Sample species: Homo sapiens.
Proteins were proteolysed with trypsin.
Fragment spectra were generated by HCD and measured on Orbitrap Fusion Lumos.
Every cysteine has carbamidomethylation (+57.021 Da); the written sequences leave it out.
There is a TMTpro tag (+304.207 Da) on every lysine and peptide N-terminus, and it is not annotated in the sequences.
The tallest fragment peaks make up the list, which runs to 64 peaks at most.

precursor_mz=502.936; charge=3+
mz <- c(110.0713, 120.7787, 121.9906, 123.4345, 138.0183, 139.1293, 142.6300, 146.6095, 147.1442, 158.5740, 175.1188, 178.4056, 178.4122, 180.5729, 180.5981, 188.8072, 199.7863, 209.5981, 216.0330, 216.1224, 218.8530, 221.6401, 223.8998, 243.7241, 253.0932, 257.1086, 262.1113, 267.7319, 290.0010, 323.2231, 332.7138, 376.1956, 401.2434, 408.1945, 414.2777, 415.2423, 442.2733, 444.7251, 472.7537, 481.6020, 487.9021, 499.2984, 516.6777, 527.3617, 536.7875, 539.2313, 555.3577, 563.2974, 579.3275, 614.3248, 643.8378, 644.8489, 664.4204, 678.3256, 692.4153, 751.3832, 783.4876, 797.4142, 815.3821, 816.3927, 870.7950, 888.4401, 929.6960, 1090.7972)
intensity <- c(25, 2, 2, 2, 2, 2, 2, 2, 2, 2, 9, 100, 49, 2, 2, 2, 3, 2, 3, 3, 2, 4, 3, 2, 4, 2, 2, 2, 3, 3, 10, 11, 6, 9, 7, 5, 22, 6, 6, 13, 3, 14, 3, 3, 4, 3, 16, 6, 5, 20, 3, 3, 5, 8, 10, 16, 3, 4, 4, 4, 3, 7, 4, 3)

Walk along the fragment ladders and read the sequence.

The precursor, m/z 502.936 with charge state 3+, has neutral mass 1505.786 Da.

y series, C-terminal residue first, counted from water plus a proton (19.018):
y1 175.1188: +156.1010 = R
y? 563.2974: +388.1786 = unidentified residues
y? 678.3256: +115.0282 = D
y? 815.3821: +137.0565 = H
Step from the last y ion to MH+: 691.41 = unidentified residues

b ladder, read from the N-terminal end, beginning with a proton (1.007):
b1 442.2733: +441.2660 = H with the terminal +304.21
b2 555.3577: +113.0844 = L/I
b3 692.4153: +137.0576 = H

These singly charged ions give only part of the sequence: HLHHD<388.1786>R. Mass does not tell L from I, so L stands for either.

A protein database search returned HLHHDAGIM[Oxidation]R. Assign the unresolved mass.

388.1786 Da is AGIM[Oxidation], whose residues add up to 388.178.
Calculated mass 1505.785 Da; observed 1505.786 Da.

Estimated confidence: 0.99
Assigned peaks: 175.12 y1 +R; 563.30 y5; 678.33 y6 +D; 815.38 y7 +H; 408.19 y7++; 442.27 b1 +H; 221.64 b1++; 555.36 b2 +L; 692.42 b3 +H; 415.24 b4++ +H; 472.75 b5++ +D; 536.79 b7++ +AG; 499.30 y5-CH4SO; 614.32 y6-CH4SO; 751.38 y7-CH4SO; 376.20 y7-CH4SO++; 888.44 y8-CH4SO; 414.28 a1; 527.36 a2; 664.42 a3; 481.60 parent-CH4SO+++; 110.07 immonium H